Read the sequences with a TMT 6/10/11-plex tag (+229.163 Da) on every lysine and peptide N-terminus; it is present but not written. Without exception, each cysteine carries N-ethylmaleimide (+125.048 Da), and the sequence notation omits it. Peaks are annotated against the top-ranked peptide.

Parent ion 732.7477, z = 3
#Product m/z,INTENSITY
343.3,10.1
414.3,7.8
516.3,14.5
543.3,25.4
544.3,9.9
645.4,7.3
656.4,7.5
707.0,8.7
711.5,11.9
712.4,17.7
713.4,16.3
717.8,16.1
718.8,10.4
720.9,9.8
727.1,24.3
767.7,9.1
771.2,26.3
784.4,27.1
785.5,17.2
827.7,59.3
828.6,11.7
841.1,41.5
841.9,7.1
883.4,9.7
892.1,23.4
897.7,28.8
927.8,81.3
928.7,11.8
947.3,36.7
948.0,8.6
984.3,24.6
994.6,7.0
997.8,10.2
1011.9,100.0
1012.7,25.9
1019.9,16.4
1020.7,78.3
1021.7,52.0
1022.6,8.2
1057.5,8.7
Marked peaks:
ion	m/z
y_4	516.3
y_5 +E	645.4
y_12++	707.0
y_14++ +GA	771.2
y_15++ +I	827.7
y_16++ +E	892.1
y_17++ +A	927.8
b_1 +L	343.3
b_2 +A	414.3
b_3 +E	543.3
b_4 +I	656.4
b_6 +GA	784.4
b_8 +PI	994.6
b_14++	841.1
b_15++ +L	897.7
b_16++ +V	947.3
b_17++ +E	1011.9
y_9-NH3	1057.5
b_3 13C	544.3
b_6 13C	785.5
Peptide call: LAEIGAPIQGSREELVER
Confidence in the match: 99%
Modifications: only the fixed ones; Formula: C92[13C]4H163N26[15N]O31; Monoisotopic mass: 2195.2113 Da; Error: +4.5 ppm; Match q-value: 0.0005; Organism: Mus musculus; Measured neutral mass: 2195.221 Da; Order not shown by the fragments: G5-A6, P7-I8, Q9-E13

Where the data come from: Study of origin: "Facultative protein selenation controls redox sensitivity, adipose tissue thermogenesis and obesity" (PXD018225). Organism: Mus musculus. Protease used: trypsin. MS instrument: LTQ Orbitrap Velos | fragmentation: CID. Expect fragment mass errors of up to 0.5 m/z.